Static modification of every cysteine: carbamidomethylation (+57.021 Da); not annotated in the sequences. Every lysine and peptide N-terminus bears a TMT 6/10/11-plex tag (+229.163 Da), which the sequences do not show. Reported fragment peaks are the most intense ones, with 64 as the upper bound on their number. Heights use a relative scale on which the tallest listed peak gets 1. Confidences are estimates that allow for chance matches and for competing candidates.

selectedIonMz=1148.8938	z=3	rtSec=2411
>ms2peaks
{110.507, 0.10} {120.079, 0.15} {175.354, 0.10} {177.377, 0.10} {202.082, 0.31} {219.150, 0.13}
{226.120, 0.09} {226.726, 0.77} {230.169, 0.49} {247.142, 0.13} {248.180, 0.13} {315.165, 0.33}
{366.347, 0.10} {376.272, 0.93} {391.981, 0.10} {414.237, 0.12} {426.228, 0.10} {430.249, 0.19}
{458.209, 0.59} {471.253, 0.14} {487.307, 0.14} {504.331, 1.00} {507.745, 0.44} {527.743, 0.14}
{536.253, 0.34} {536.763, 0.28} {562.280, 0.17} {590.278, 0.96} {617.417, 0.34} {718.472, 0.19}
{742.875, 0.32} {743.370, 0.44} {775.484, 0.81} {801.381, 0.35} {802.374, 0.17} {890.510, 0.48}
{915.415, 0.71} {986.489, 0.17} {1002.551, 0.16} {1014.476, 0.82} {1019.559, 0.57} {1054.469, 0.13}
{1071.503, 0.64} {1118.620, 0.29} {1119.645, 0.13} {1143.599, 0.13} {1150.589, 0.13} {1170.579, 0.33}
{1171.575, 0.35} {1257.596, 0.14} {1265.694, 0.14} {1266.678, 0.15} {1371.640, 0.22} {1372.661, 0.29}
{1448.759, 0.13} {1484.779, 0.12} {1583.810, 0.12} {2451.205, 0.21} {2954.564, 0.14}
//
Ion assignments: 376.272 (y1), 504.331 (y2), 617.417 (y3), 718.472 (y4), 775.484 (y5), 890.510 (y6), 1019.559 (y7), 1118.620 (y8), 1265.694 (y9), 430.249 (b2), 590.278 (b3), 801.381 (b5), 915.415 (b6), 1014.476 (b7), 1071.503 (b8), 1170.579 (b9), 1257.596 (b10), 1371.640 (b11), 1583.810 (b13), 487.307 (y2-NH3), 1002.551 (y7-NH3), 1054.469 (b8-NH3), 562.280 (a3), 986.489 (a7), 202.082 (internal-SN), 219.150 (internal-VF-CO), 247.142 (internal-VF), 315.165 (internal-SNI), 414.237 (internal-VSNI), 120.079 (immonium F), 230.169 (whole tag), 802.374 (b5 13C), 1171.575 (b9 13C), 1266.678 (y9 13C), 1372.661 (b11 13C)
Best candidate: EACPNNVGVSNIVFSDSCFVEDGTIQK
How sure: 99%
Modifications: only the fixed ones
Chemical formula: C142[13C]8H236N36[15N]2O50S2
Calculated mass: 3443.6743 Da
Matched intensity: 71%
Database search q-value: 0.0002

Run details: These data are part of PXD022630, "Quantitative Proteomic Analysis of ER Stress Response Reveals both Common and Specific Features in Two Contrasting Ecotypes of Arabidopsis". Organism(s): Arabidopsis thaliana. Peptides were produced with trypsin as the protease. MS instrument: Q Exactive | fragmentation: HCD.